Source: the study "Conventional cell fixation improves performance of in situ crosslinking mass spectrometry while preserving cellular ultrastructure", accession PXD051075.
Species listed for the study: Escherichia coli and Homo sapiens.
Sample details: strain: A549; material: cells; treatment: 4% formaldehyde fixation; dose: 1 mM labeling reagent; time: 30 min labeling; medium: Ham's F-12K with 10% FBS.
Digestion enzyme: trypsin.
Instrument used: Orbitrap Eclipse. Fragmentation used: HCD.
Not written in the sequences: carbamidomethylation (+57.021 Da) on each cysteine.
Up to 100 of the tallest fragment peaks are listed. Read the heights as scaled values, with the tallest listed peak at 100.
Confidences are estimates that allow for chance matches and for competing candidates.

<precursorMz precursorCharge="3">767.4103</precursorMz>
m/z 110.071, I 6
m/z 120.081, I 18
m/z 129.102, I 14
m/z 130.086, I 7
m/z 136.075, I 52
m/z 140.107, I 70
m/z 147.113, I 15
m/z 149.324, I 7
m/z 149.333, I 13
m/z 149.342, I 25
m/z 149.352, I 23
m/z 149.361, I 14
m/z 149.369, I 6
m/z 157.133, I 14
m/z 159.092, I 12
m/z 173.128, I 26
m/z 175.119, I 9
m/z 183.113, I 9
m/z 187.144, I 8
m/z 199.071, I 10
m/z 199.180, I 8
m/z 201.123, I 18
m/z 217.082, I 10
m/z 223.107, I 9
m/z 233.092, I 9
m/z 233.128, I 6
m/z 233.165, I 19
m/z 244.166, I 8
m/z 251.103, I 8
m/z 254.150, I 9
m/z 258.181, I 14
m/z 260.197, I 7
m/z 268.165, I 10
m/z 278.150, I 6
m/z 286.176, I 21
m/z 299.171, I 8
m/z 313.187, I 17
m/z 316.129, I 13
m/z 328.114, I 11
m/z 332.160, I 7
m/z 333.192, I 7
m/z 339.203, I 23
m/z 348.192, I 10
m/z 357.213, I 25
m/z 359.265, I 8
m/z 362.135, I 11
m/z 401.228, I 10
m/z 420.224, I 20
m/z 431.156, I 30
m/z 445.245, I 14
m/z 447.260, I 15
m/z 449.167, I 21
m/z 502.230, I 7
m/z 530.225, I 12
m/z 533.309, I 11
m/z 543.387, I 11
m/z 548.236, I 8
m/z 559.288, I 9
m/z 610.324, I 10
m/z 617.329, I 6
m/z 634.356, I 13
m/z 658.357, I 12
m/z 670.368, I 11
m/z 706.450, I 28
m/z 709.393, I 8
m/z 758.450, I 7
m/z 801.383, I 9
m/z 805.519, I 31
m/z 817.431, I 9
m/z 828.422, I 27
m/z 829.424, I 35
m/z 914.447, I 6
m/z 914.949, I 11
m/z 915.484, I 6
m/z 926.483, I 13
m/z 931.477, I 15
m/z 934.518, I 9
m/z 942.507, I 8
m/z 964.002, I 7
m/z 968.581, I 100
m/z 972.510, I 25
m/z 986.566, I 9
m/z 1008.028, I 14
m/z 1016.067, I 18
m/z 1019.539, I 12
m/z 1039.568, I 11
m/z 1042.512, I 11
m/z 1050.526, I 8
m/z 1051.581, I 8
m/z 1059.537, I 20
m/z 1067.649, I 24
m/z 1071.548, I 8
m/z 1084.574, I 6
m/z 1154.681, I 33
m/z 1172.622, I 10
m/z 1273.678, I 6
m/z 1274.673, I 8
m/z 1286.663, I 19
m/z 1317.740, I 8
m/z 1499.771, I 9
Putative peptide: K[Propionyl]TAPYK[Propionyl]NVNIQNFHISWK
Probability correct: 0.85
Not ruled out: [Propionyl]-KTAPYK[Propionyl]NVNIQNFHISWK (0.05)
Localization is not certain.
Modified residues: propionylation on K1 and propionylation on K6; Chemical formula: C108H162N28O28; Theoretical neutral mass: 2299.2113 Da; Intensity explained: 33%; Bond coverage: 14 of 17; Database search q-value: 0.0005; Protein: Alpha-actinin-1 (ACTN1, P12814); Position in protein: 157-174; Organism: Homo sapiens; Observed mass: 2299.209 Da; Stretches of unproven order: K1-T2, P4-Y5, N7-V8
Peak annotations (best match):
mz,ion
136.075,imm(Y)
972.510,y15^2
357.213,b3
339.203,b3-H2O
286.176,b2
1059.537,y8
420.224,y3
1286.663,y10
120.081,imm(F)
147.113,y1
931.477,y7
129.102,y1-H2O
157.133,a1
258.181,a2
445.245,internal PYK[Propionyl]
1008.028,y16^2
658.357,internal PYK[Propionyl]NV
159.092,imm(W)
533.309,y4
1042.512,y8-NH3
670.368,y5
268.165,b2-H2O
1172.622,y9
401.228,b6^2
559.288,internal PYK[Propionyl]N
817.431,y6
1499.771,y12
332.160,internal APY
130.086,y1-NH3
333.192,y2
964.002,y15-NH3^2
110.071,imm(H)
914.447,y7-NH3
617.329,b5